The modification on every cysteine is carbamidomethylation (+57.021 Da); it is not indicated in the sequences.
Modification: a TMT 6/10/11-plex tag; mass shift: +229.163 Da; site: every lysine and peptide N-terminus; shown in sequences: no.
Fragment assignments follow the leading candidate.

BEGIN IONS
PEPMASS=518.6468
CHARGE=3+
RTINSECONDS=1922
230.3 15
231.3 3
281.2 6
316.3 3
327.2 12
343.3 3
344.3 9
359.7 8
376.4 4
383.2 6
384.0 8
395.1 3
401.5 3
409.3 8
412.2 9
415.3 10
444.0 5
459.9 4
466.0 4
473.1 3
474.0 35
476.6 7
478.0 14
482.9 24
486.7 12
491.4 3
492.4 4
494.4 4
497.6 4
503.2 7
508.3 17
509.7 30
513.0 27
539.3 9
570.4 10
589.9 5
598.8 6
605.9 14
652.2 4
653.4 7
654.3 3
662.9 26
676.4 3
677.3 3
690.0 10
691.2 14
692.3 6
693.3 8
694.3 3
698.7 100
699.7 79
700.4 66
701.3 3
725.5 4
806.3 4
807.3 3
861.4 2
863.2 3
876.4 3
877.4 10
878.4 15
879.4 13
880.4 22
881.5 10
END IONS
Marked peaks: [(376.4, "y1"), (539.3, "y2"), (725.5, "y4"), (570.4, "y6²⁺"), (605.9, "y7²⁺"), (344.3, "b1"), (508.3, "b6²⁺"), (589.9, "b7²⁺"), (316.3, "a1"), (415.3, "b2 or b4²⁺"), (513.0, "precursor-H2O³⁺")]
Proposed peptides:
1) NAGKGEYK [90%]
Chemical formula: C61[13C]12H119N14[15N]3O19 | Precursor error: +0.3 ppm | Bond coverage: 5 of 7 | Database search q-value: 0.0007 | Protein: BOS complex subunit TMEM147 (Tmem147, Q9CQG6) | Location: 91-98

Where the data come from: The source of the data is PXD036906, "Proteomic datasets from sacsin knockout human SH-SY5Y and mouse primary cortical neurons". The biological source of the sample is Mus musculus. enzyme=trypsin. Method used for fragmentation: CID. Fragment m/z values are accurate only to about 0.5.